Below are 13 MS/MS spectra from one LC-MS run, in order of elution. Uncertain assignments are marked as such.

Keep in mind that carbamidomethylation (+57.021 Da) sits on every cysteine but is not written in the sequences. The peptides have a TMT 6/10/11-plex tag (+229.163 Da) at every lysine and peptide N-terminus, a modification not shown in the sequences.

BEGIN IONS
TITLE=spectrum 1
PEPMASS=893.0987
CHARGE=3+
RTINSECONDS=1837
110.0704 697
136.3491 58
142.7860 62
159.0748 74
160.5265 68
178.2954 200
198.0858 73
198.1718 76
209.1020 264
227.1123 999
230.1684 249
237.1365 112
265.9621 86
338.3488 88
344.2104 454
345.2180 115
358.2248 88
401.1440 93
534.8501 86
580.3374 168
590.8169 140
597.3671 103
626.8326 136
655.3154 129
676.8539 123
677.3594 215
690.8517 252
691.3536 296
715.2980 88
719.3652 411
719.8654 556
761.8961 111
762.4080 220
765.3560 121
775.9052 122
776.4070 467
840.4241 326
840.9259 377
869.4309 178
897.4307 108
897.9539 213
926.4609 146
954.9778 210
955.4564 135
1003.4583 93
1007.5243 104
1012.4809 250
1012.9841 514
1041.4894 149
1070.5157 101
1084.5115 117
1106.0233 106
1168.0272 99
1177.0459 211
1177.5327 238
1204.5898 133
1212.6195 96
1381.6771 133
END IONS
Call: NPRPPSSQ(deam)SAEGLEGGGGNGSANVHA
Reliability: moderate, 70%
Could also be: other (very low, 30%)
Assigned peaks: 110.07 (imm. H), 227.11 (y2), 237.14 (VH internal), 344.21 (b1), 580.34 (b3-NH3), 597.37 (b3), 626.83 (b10^2+), 655.32 (y7), 691.35 (b11^2+), 719.87 (b12^2+), 776.41 (b13^2+), 840.93 (b14^2+), 869.43 (b15^2+), 897.95 (b16^2+), 926.46 (b17^2+), 954.98 (b18^2+), 1003.46 (b19-NH3^2+), 1168.03 (b23-NH3^2+), 1381.68 (b11)

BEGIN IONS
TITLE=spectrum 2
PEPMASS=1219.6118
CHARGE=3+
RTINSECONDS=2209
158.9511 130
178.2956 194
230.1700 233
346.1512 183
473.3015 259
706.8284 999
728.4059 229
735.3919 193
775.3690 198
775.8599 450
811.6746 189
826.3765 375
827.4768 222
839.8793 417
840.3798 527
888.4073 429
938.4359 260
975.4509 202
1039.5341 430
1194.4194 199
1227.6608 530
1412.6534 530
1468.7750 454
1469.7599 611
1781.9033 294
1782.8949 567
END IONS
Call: SRPPEQDGSGGDHEPVPSEPGSPTTTVAATAAAPR picked at isotope +1
Reliability: high, 90%
Assigned peaks: 230.17 (whole tag), 473.30 (b2), 706.83 (b12^2+), 728.41 (y8), 775.37 (b13^2+), 827.48 (y9), 839.88 (b14^2+), 840.38 (b14^2+ M+1), 888.41 (b15^2+), 1039.53 (b7), 1227.66 (y13), 1412.65 (b12), 1468.78 (y16), 1781.90 (y19), 1782.89 (y19 M+1)

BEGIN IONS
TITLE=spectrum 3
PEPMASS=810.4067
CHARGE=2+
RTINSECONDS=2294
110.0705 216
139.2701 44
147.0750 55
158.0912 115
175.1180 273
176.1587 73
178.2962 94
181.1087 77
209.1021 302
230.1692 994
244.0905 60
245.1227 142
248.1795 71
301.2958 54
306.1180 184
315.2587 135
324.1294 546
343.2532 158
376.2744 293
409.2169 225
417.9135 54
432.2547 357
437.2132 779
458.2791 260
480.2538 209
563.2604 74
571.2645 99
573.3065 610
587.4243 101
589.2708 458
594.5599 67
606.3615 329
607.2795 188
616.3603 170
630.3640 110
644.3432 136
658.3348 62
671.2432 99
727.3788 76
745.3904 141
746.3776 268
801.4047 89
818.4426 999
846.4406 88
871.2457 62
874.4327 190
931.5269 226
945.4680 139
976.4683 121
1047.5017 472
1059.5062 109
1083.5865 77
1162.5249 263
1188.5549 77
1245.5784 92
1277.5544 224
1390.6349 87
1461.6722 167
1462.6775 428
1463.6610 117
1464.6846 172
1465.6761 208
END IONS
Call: LDDATEANEGLSR
Reliability: very high, 99%
Assigned peaks: 158.09 (y1-NH3), 175.12 (y1), 230.17 (whole tag), 245.12 (y2-NH3), 315.26 (a1), 343.25 (b1), 432.25 (y4), 458.28 (b2), 573.31 (b3), 644.34 (b4), 727.38 (b5-H2O), 745.39 (b5), 746.38 (y7), 801.40 (precursor-H2O^2+), 846.44 (a6), 874.43 (b6), 945.47 (b7), 976.47 (y9), 1047.50 (y10), 1059.51 (b8), 1162.52 (y11), 1188.55 (b9), 1245.58 (b10), 1277.55 (y12)

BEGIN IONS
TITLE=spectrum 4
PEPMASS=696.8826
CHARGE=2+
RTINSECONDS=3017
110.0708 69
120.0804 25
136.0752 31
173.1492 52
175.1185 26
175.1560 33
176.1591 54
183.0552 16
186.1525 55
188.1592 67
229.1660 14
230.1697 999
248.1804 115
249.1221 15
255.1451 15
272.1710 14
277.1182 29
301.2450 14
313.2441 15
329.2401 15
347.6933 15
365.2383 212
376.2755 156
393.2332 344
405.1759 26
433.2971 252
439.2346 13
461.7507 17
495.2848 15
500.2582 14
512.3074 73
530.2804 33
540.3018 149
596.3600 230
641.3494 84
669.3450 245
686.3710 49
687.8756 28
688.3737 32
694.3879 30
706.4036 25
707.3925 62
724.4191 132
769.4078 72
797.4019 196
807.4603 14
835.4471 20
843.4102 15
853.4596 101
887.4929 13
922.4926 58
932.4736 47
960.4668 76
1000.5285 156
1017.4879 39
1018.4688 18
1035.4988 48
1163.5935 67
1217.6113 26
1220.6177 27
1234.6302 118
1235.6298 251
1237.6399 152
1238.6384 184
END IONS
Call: YFEQYGK
Reliability: very high, 99%
Assigned peaks: 120.08 (imm. F), 136.08 (imm. Y), 230.17 (whole tag), 249.12 (FE-CO internal), 277.12 (FE internal), 365.24 (a1), 376.28 (y1), 393.23 (b1), 405.18 (FEQ internal), 433.30 (y2), 512.31 (a2), 540.30 (b2), 596.36 (y3), 641.35 (a3), 669.35 (b3), 687.88 (precursor-H2O^2+), 688.37 (precursor-NH3^2+), 706.40 (y4-H2O), 707.39 (y4-NH3), 724.42 (y4), 769.41 (a4), 797.40 (b4), 835.45 (y5-H2O), 853.46 (y5), 932.47 (a5), 960.47 (b5), 1000.53 (y6), 1017.49 (b6)

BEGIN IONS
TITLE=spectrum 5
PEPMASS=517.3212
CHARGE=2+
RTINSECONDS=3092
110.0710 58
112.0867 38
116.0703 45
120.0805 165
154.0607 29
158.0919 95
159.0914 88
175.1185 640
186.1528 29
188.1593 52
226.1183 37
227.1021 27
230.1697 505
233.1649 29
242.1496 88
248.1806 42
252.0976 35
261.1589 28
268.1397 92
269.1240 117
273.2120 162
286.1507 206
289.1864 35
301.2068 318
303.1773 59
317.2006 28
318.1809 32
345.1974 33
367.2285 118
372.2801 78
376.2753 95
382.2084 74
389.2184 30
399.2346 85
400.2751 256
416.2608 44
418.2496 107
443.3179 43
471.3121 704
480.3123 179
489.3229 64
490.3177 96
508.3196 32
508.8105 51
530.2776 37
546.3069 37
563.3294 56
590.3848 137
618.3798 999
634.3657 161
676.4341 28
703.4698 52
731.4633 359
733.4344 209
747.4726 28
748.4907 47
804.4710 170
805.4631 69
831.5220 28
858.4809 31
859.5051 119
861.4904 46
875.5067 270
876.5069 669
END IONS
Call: AVAFLQR
Reliability: very high, 99%
Assigned peaks: 112.09 (imm. R-NH3), 120.08 (imm. F), 158.09 (y1-NH3), 175.12 (y1), 230.17 (whole tag), 233.16 (FL-CO internal), 242.15 (LQ internal), 261.16 (FL internal), 273.21 (a1), 286.15 (y2-NH3), 301.21 (b1), 303.18 (y2), 318.18 (VAF internal), 372.28 (a2), 389.22 (FLQ internal), 399.23 (y3-NH3), 400.28 (b2), 416.26 (y3), 443.32 (a3), 471.31 (b3), 508.32 (precursor-H2O^2+), 508.81 (precursor-NH3^2+), 546.31 (y4-NH3), 563.33 (y4), 590.38 (a4), 618.38 (b4), 634.37 (y5), 703.47 (a5), 731.46 (b5), 733.43 (y6)

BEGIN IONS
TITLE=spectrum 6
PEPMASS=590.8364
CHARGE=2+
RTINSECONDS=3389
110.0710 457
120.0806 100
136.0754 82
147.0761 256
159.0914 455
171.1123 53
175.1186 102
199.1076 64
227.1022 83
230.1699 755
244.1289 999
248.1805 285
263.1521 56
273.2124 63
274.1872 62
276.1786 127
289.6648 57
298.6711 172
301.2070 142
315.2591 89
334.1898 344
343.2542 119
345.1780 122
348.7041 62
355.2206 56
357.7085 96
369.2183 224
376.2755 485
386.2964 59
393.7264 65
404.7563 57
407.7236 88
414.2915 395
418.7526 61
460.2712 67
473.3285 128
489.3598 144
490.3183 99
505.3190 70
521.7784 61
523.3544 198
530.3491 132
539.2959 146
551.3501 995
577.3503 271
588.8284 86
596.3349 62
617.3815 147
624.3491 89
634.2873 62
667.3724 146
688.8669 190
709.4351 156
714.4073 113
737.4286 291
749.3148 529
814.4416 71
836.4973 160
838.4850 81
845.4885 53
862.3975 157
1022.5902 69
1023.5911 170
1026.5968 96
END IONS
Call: ALHWVTPQ
Reliability: very high, 99%
Assigned peaks: 110.07 (imm. H), 147.08 (y1), 159.09 (imm. W), 171.11 (TP-CO internal), 199.11 (TP internal), 227.10 (y2-NH3), 230.17 (whole tag), 244.13 (y2), 273.21 (a1), 301.21 (b1), 345.18 (y3), 369.22 (b4^2+), 386.30 (a2), 414.29 (b2), 418.75 (b5^2+), 460.27 (b6-H2O^2+), 523.35 (a3), 551.35 (b3), 709.44 (a4), 737.43 (b4), 836.50 (b5)

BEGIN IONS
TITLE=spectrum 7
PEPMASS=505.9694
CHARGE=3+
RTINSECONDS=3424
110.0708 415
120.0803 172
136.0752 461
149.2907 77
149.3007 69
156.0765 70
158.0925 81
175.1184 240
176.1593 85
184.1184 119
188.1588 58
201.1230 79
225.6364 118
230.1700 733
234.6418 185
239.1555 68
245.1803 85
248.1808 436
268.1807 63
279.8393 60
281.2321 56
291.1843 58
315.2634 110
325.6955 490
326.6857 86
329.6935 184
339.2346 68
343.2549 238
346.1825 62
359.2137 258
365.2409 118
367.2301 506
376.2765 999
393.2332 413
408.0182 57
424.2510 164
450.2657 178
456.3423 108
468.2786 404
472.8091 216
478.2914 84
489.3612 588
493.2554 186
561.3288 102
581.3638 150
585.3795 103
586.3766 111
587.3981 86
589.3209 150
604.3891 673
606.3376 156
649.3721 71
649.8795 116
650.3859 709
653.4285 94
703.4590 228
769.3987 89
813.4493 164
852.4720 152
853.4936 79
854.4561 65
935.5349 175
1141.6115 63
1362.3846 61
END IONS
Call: HTLS(-h2o)YVDIK
Reliability: high, 90%
Assigned peaks: 110.07 (imm. H), 136.08 (imm. Y), 184.12 (b1^2+), 225.64 (b2-H2O^2+), 230.17 (whole tag), 234.64 (b2^2+), 245.18 (y2^2+), 291.18 (b3^2+), 325.70 (b4^2+), 339.23 (a1), 367.23 (b1), 376.28 (y1), 450.27 (b2-H2O), 468.28 (b2), 489.36 (y2), 581.36 (b3), 586.38 (y3-H2O), 604.39 (y3), 650.39 (b4), 703.46 (y4), 813.45 (b5), 935.53 (y6)

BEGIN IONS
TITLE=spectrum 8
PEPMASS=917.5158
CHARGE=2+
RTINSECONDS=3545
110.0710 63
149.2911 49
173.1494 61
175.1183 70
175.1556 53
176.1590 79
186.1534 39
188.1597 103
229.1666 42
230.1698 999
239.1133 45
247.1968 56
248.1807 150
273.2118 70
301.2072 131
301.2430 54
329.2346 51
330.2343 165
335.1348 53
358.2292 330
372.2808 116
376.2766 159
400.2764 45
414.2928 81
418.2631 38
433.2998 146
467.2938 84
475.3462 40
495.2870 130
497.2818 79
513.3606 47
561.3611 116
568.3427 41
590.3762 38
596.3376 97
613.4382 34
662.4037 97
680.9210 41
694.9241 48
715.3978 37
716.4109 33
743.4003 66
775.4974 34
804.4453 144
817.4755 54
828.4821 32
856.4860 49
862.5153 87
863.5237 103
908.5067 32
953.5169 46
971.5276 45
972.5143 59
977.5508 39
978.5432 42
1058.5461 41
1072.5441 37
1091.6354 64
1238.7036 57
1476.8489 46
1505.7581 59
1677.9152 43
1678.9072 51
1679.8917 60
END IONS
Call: QHTFIDSLTQGK picked at isotope +1
Reliability: very high, 99%
Assigned peaks: 110.07 (imm. H), 230.17 (whole tag), 330.23 (a1), 358.23 (b1), 376.28 (y1), 433.30 (y2), 467.29 (a2), 495.29 (b2), 561.36 (y3), 568.34 (a3), 596.34 (b3), 662.40 (y4), 743.40 (b4), 775.50 (y5), 856.49 (b5), 862.52 (y6), 863.52 (y6 M+1), 908.51 (precursor-NH3^2+), 953.52 (b6-H2O), 971.53 (b6), 977.55 (y7), 1058.55 (b7)

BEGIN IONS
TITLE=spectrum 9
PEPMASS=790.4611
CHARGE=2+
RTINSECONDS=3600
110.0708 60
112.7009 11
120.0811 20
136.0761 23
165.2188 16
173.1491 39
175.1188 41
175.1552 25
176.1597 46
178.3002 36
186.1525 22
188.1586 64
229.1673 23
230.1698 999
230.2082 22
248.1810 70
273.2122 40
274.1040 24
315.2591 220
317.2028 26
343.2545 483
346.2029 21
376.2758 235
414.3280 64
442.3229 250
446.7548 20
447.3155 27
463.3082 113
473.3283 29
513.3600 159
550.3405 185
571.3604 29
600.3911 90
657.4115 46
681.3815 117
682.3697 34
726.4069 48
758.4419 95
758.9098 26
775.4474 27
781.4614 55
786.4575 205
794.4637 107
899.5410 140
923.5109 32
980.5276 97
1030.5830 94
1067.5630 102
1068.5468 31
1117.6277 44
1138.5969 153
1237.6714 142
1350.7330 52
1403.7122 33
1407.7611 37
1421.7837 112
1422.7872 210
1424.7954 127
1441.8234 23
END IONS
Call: LVASGELMSSK
Reliability: very high, 99%
Assigned peaks: 230.17 (whole tag), 274.10 (SGE internal), 315.26 (a1), 343.25 (b1), 376.28 (y1), 414.33 (a2), 442.32 (b2), 463.31 (y2), 513.36 (b3), 550.34 (y3), 600.39 (b4), 657.41 (b5), 681.38 (y4), 781.46 (precursor-H2O^2+), 786.46 (b6), 794.46 (y5), 899.54 (b7), 923.51 (y6), 980.53 (y7), 1030.58 (b8), 1067.56 (y8), 1138.60 (y9), 1237.67 (y10)

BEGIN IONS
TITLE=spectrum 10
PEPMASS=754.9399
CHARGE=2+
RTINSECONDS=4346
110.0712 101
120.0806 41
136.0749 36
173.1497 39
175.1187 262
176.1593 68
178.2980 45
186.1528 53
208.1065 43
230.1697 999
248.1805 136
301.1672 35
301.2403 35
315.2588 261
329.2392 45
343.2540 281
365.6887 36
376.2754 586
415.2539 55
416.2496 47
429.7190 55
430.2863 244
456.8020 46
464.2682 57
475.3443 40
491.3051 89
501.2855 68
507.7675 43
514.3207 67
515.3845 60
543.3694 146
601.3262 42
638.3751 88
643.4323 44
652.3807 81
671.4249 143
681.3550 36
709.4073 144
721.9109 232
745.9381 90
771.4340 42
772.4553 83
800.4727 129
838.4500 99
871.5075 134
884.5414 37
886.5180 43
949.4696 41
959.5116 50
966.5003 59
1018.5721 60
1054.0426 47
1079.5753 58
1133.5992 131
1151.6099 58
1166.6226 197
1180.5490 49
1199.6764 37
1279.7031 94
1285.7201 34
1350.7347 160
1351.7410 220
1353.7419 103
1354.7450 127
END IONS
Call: ISLQEAFDK
Reliability: very high, 99%
Assigned peaks: 120.08 (imm. F), 230.17 (whole tag), 315.26 (a1), 343.25 (b1), 376.28 (y1), 430.29 (b2), 491.31 (y2), 543.37 (b3), 638.38 (y3), 643.43 (a4), 671.42 (b4), 709.41 (y4), 745.94 (precursor-H2O^2+), 800.47 (b5), 838.45 (y5), 871.51 (b6), 949.47 (y6-NH3), 966.50 (y6), 1018.57 (b7), 1133.60 (b8), 1166.62 (y8)

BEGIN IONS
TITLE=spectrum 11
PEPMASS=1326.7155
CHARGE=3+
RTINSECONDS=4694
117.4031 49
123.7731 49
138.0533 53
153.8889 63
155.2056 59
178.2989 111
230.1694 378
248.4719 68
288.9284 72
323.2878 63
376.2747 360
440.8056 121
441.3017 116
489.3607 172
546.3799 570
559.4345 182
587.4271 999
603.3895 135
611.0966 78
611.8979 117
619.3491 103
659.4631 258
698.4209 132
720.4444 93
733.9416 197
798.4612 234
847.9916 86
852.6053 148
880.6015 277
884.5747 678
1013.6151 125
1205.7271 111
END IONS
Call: KPPVPLDW(kyn)AEVQSQGEANADQQNEPQLGLK
Reliability: low, 40%
Could also be: other (low, 60%)
Assigned peaks: 230.17 (whole tag), 376.27 (y1), 440.81 (b4^2+), 489.36 (y2), 546.38 (y3), 559.43 (a1), 587.43 (b1), 603.39 (b7^2+), 659.46 (y4), 698.42 (b8^2+), 733.94 (b9^2+), 798.46 (b10^2+), 847.99 (b11^2+), 852.61 (a4), 880.60 (b4), 884.57 (y6), 1013.62 (y7)

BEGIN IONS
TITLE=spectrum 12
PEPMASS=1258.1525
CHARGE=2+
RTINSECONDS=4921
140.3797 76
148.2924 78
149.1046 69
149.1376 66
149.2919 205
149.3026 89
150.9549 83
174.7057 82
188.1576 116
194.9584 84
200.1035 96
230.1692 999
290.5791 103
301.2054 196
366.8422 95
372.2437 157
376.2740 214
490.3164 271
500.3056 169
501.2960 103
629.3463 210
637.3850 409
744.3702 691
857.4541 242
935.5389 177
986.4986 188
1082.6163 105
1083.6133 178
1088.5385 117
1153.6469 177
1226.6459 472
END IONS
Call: AAQEDLETM(ox)QAFAQVFNK
Reliability: very high, 99%
Assigned peaks: 200.10 (AQ internal), 230.17 (whole tag), 301.21 (b1), 372.24 (b2), 376.27 (y1), 490.32 (y2), 500.31 (b3), 629.35 (b4), 637.39 (y3), 744.37 (b5), 857.45 (b6), 986.50 (b7), 1082.62 (y7), 1153.65 (y8)

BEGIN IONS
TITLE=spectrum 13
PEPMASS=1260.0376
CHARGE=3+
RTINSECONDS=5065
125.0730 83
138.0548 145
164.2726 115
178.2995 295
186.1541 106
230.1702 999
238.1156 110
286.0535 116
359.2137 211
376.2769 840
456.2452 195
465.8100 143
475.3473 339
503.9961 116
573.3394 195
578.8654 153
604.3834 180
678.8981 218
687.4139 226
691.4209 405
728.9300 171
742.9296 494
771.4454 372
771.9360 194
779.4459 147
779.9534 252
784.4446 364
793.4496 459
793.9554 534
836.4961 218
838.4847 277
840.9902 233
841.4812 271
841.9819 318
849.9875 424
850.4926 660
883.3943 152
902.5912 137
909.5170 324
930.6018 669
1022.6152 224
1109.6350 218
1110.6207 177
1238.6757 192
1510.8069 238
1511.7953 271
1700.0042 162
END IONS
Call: ETLKPQSNQTLPSASLLGSQESLAFSEVK picked at isotope +1
Reliability: very high, 99%
Assigned peaks: 230.17 (whole tag), 359.21 (b1), 376.28 (y1), 456.25 (PSASL internal), 465.81 (b4^2+), 475.35 (y2), 573.34 (b3), 604.38 (y3), 678.90 (b8^2+), 691.42 (y4), 742.93 (b9^2+), 784.44 (b10-H2O^2+), 793.45 (b10^2+), 793.96 (b10^2+ M+1), 838.48 (y5), 840.99 (b11-H2O^2+), 841.48 (b11-NH3^2+), 841.98 (b11-NH3^2+ M+1), 849.99 (b11^2+), 850.49 (b11^2+ M+1), 909.52 (y6), 930.60 (b4), 1022.62 (y7), 1109.64 (y8), 1238.68 (y9), 1510.81 (y12)

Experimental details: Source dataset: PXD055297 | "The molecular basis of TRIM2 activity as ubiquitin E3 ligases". Organisms in this study: Homo sapiens and Mus musculus. The study identifies ubiquitination substrates of the E3 ligase TRIM2 with ubiquitin-specific proximity labelling and TMT proteomics in transfected HEK293-T cells, maps TMEM106B ubiquitination sites and interactors, and profiles the full proteome of wild type versus TRIM2/TRIM3 double knockout mouse stem cell-derived neurons. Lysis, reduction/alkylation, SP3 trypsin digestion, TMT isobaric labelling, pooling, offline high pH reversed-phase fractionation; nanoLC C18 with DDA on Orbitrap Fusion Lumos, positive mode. Sample details: method: TMT isobaric labelling, high pH reversed-phase fractionation, nanoLC-MS/MS DDA; fraction: fraction 3. Protease used: trypsin. Fragmentation type: HCD.